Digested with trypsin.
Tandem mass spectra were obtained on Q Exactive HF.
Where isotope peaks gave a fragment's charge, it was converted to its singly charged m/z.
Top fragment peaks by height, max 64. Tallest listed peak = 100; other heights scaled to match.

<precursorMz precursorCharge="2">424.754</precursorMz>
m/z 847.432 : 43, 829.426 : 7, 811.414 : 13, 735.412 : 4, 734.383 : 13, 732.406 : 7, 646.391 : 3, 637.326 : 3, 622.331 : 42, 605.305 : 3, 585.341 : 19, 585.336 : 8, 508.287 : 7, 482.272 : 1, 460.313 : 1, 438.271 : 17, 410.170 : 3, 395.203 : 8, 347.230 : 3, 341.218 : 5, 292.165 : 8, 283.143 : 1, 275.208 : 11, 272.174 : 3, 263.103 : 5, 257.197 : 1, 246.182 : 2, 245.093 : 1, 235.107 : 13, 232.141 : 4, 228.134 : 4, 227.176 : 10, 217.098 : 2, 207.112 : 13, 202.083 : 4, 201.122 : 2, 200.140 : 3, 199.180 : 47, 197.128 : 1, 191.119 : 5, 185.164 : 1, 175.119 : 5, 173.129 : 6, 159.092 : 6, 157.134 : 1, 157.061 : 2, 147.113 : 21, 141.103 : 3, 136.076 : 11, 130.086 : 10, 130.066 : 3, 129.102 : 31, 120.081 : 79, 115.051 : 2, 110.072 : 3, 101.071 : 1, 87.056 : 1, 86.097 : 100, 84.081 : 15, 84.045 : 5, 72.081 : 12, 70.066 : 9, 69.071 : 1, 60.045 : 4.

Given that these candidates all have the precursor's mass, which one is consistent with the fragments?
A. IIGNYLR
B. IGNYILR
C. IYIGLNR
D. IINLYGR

D (IINLYGR). In terms of matched b and y ions, the counts are 4 for A, 2 for B, 2 for C and 8 for D.

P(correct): 0.99
Fragment matches: 86.097 -> Imm-L/I; 87.056 -> Imm-N; 136.076 -> Imm-Y; 175.119 -> y1; 199.180 -> a2; 227.176 -> b2; 232.141 -> y2; 341.218 -> b3; 395.203 -> y3; 508.287 -> y4; 605.305 -> y5-NH3; 622.331 -> y5; 735.412 -> y6